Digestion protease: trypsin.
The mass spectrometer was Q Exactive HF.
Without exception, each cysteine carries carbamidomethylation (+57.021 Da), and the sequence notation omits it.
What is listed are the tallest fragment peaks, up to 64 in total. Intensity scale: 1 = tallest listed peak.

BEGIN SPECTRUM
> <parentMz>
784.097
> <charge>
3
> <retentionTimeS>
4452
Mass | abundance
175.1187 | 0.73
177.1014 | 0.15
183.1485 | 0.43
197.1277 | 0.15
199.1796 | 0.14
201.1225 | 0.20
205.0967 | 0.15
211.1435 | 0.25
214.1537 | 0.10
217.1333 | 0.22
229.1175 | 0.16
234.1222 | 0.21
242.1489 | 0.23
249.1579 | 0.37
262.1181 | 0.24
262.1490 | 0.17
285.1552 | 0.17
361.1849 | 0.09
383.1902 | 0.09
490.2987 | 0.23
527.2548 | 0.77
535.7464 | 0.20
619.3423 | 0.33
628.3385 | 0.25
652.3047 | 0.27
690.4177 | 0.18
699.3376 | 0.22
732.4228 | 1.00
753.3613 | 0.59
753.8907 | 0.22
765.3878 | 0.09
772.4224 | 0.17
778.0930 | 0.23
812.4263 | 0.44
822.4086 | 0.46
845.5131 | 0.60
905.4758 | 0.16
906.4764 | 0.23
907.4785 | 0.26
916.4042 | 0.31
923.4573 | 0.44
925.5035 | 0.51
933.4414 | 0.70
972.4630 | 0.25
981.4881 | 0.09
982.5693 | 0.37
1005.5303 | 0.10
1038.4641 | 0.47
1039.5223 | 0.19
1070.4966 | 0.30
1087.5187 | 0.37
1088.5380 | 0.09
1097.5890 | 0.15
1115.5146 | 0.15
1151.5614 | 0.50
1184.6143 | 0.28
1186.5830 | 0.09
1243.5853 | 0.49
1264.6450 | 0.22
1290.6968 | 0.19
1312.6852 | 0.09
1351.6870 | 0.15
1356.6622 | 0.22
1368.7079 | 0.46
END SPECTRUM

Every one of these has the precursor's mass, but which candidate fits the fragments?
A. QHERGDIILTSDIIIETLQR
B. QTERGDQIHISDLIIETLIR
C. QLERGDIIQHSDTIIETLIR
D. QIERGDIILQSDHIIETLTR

D: QIERGDIILQSDHIIETLTR.

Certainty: 99%
Ion assignments: 175.1187: y1+ | 214.1537: a2+ | 242.1489: b2+ | 490.2987: y4+ | 619.3423: y5+ | 699.3376: b6+ | 732.4228: y6+ | 778.0930: precursor-H2O+++ | 812.4263: b7+ | 845.5131: y7+ | 925.5035: b8+ | 982.5693: y8+ | 1097.5890: y9+ | 1184.6143: y10+ | 1312.6852: y11+ | 1351.6870: b12-NH3+ | 1368.7079: b12+